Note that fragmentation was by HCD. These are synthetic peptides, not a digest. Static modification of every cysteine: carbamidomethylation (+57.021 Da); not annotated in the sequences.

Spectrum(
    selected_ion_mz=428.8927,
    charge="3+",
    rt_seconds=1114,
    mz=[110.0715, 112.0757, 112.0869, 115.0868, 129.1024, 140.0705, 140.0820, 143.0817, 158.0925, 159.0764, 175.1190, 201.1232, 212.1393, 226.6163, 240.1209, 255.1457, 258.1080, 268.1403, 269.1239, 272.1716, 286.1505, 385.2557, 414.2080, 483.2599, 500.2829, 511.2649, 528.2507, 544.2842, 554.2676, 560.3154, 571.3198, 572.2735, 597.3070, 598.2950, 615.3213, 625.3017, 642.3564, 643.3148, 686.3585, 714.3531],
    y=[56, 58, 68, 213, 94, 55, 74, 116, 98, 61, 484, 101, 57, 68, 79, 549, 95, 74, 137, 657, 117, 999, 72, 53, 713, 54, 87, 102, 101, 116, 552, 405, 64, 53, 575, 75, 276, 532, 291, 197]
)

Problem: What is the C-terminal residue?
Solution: Arginine, R.

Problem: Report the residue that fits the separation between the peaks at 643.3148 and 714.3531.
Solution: The peaks are 71.0383 apart, matching alanine (A) with residue mass 71.0371.

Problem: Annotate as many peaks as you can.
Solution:
imm. R-17: 112.09
internal AA-28: 115.09
internal AA: 143.08
y(1)-17: 158.09
internal TG: 159.08
y(1): 175.12
y(2)-17: 255.15
internal AAD: 258.11
b(2)-18: 268.14
b(2)-17: 269.12
y(2): 272.17
b(2): 286.15
y(3): 385.26
b(3): 414.21
y(4)-17: 483.26
y(4): 500.28
a(5): 544.28
b(5)-18: 554.27
y(5): 571.32
b(5): 572.27
a(6): 615.32
b(6)-18: 625.30
y(6): 642.36
b(6): 643.31
a(7): 686.36
b(7): 714.35

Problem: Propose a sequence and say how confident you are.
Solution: ERQTGAAADIPR
Est. probability: 0.99
Next best: n/a

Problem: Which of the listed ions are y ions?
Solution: y1, y2, y3, y4, y5 and y6.

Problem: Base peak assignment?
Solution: The ion y(3) accounts for m/z 385.2557: the last 3 residues (IPR), charge 1+.

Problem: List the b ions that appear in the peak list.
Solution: b2, b3, b5, b6 and b7.